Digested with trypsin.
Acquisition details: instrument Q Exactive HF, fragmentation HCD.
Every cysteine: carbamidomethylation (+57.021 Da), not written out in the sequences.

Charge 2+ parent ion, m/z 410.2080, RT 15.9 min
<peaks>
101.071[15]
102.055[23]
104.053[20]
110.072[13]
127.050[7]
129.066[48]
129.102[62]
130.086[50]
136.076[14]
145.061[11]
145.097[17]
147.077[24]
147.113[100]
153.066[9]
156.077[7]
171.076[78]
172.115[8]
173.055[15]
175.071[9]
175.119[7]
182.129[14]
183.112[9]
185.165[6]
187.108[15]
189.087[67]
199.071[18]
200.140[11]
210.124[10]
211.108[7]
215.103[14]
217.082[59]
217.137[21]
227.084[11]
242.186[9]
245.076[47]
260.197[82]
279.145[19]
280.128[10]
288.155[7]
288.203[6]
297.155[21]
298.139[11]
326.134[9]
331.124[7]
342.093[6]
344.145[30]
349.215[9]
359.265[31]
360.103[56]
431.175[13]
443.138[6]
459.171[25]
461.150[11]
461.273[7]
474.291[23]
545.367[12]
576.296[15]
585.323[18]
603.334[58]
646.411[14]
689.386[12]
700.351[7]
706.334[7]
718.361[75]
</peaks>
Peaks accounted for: y1 +K 147.113, y2 +L 260.197, y3 +V 359.265, y4 +D 474.291, y5 +E 603.334, y6 +D 718.361, b2 +TD 217.082, b4 +ED 461.150, y1-H2O 129.102, y1-NH3 130.086, y2-H2O 242.186, y5-H2O 585.323, y6-H2O 700.351, b2-H2O 199.071, b4-H2O 443.138, a2 189.087, int DV-CO 187.108, int DV 215.103, int DE 245.076, int EDV-H2O 326.134, int DED-H2O 342.093, int EDV 344.145, int DED 360.103, int DEDV 459.171, immonium E 102.055
Best hit: TDEDVLK
ID confidence: very strong, 99%
Runners-up: n/a
Modifications: none
Elemental formula: C34H58N8O15
Calculated mass: 818.4022 Da
Error: -0.9 ppm
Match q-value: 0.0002